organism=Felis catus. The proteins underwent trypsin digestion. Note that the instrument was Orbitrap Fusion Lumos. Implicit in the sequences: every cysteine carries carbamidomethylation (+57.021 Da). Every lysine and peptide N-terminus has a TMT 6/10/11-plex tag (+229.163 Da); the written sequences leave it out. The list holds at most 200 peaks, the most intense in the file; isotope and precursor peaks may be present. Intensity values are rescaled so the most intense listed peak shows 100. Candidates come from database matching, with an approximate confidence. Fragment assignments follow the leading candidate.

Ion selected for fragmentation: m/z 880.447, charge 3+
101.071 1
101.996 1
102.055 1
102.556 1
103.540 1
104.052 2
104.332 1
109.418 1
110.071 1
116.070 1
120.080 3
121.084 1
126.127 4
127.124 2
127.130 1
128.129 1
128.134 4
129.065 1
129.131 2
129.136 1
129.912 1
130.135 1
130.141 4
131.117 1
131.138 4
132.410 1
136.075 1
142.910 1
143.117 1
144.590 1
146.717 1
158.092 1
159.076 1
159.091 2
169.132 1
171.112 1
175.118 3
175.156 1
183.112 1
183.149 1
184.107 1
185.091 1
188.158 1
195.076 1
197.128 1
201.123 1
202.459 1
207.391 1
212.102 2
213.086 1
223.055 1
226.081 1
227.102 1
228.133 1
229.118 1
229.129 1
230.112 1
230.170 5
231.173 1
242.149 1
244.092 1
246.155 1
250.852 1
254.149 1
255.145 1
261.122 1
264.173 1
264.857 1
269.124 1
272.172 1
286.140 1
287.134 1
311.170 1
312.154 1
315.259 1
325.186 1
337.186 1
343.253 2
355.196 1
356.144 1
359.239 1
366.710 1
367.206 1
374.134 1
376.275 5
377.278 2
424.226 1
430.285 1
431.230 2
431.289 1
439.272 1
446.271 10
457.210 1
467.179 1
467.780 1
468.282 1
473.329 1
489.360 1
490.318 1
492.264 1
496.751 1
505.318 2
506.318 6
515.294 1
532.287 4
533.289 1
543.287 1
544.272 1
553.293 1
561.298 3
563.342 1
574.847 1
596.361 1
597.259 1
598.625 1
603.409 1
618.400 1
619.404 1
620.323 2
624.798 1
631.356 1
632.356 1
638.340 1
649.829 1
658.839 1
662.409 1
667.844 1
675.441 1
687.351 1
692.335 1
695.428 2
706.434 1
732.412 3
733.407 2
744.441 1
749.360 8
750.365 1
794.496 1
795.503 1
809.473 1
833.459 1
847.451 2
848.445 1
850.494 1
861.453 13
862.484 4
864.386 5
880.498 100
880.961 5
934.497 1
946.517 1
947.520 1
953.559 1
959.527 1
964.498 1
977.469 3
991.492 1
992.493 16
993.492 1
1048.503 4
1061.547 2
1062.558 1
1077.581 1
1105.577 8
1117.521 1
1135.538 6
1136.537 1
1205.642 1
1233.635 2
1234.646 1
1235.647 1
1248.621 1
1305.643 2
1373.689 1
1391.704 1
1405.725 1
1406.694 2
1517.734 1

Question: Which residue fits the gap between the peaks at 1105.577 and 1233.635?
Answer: The distance between the peaks is 128.058, which fits the residue mass of glutamine (Q), 128.059.

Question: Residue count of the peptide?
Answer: It has 22 residues.

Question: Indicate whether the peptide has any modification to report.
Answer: Yes. To report: deamidation on N18.

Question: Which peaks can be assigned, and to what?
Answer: 101.07 [Q immonium]; 102.06 [E immonium]; 104.05 [M immonium]; 126.13 [reporter ion]; 127.12 [reporter ion]; 127.13 [reporter ion]; 128.13 [reporter ion]; 128.13 [reporter ion]; 129.13 [reporter ion]; 129.14 [reporter ion]; 130.14 [reporter ion]; 130.14 [reporter ion]; 131.14 [reporter ion]; 136.08 [Y immonium]; 143.12 [int(GI-CO)]; 158.09 [y1-NH3]; 159.08 [int(TG)]; 171.11 [int(GI)]; 175.12 [y1]; 183.11 [int(IS-H2O)]; 201.12 [int(IS)]; 212.10 [int(QT-H2O)]; 227.10 [int(PE)]; 229.12 [int(ID)]; 229.13 [y2-NH3]; 230.11 [int(QT)]; 230.17 [whole tag]; 231.17 [whole tag isotope]; 242.15 [int(IQ)]; 246.16 [y2]; 261.12 [int(YP)]; 269.12 [int(QTG-H2O)]; 286.14 [int(IDG)]; 287.13 [int(QTG)]; 315.26 [a1]; 343.25 [b1]; 356.14 [int(PEE)]; 359.24 [y3]; 446.27 [y4]; 506.32 [b2]; 543.29 [y5-H2O]; 544.27 [y5-NH3]; 561.30 [y5]; 692.34 [y6]; 732.41 [b4]; 749.36 [y7]; 750.37 [y7 isotope]; 833.46 [a5]; 861.45 [b5]; 864.39 [y8]; 964.50 [a6]; 977.47 [y9]; 992.49 [b6]; 993.49 [b6 isotope]; 1048.50 [y10]; 1077.58 [a7]; 1105.58 [b7]; 1117.52 [y11-H2O]; 1135.54 [y11]; 1136.54 [y11 isotope]; 1205.64 [a8]; 1233.64 [b8]; 1234.65 [b8 isotope]; 1235.65 [b8 2nd isotope]; 1248.62 [y12]; 1305.64 [y13]; 1373.69 [b10-H2O]; 1391.70 [b10]; 1406.69 [y14]; 1517.73 [y15-NH3]

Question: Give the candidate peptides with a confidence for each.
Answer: {"IYPEEMIQTGISAIDGMN(+0.98)SIAR": "99%"}

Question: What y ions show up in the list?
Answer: y1, y2, y3, y4, y5, y6, y7, y8, y9, y10, y11, y12, y13 and y14.